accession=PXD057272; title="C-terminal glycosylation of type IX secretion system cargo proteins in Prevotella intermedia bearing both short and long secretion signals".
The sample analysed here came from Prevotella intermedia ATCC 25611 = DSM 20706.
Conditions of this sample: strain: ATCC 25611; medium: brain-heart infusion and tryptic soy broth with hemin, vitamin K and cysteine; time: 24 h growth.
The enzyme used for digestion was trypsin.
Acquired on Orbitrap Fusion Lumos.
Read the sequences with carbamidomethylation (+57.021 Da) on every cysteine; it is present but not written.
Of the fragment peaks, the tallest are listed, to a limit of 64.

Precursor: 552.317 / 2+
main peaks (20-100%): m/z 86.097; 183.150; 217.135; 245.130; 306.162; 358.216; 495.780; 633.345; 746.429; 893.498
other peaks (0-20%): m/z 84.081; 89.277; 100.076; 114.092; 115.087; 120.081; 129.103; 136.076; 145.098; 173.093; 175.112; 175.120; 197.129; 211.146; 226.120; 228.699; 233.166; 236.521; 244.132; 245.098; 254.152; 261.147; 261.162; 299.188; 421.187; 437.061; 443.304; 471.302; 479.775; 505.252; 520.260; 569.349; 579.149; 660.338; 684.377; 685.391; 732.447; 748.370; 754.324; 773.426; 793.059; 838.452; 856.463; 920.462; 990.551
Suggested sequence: LPFLIVDMR (near certain)
Modified residues: none
Molecular formula: C52H86N12O12S
Calculated monoisotopic mass: 1102.6209 Da
Explained intensity: 73%
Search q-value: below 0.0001
Observed mass: 1102.619 Da
Order not shown by the fragments: none
Assigned peaks: 86.097 is imm L/I, 120.081 is imm F, 175.120 is y1, 183.150 is a2, 211.146 is b2, 217.135 is int PF-CO, 233.166 is int FL-CO, 245.130 is int PF, 261.162 is int FL, 306.162 is y2, 358.216 is b3, 421.187 is y3, 443.304 is a4, 471.302 is b4, 495.780 is y8²⁺, 520.260 is y4, 633.345 is y5, 746.429 is y6, 893.498 is y7, 990.551 is y8